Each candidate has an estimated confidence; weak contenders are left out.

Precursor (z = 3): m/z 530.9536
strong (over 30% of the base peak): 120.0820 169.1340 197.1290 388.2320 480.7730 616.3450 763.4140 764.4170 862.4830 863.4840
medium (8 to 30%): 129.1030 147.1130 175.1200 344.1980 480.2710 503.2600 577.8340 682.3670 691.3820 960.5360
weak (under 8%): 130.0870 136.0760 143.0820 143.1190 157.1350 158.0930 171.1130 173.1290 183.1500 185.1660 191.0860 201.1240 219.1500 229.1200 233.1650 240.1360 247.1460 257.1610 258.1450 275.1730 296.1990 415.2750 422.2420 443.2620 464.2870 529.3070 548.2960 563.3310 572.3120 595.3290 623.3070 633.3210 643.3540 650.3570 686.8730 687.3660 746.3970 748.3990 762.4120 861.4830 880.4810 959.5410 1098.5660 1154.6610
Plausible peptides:
1) (+57.02)-ISMPIMVAPTAFQK	very low, 25%
2) ISMPIM(+57.02)VAPTAFQK	very low, 15%
These differ only in where the modification sits.
Neutral mass: 1589.839 Da
Fragment matches for the first candidate: 120.08 -> Imm-F | 691.38 -> y6 | 129.10 -> y1-H2O | 147.11 -> y1 | 258.15 -> b2 | 130.09 -> y1-NH3 | 143.12 -> a1 | 257.16 -> y2-H2O | 275.17 -> y2 | 861.48 -> y8 | 762.41 -> y7 | 422.24 -> y3 | 240.14 -> b2-H2O | 247.15 -> y4++ | 171.11 -> b1 | 1098.57 -> b10

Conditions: The sample was taken from Arabidopsis thaliana. Sample details: strain: Col-0; genotype: wild type; material: seedlings (cotyledons); treatment: none (no lincomycin); time: 6 days after sowing; extract: soluble protein fraction. Protein cleavage by trypsin. Which instrument? Q Exactive.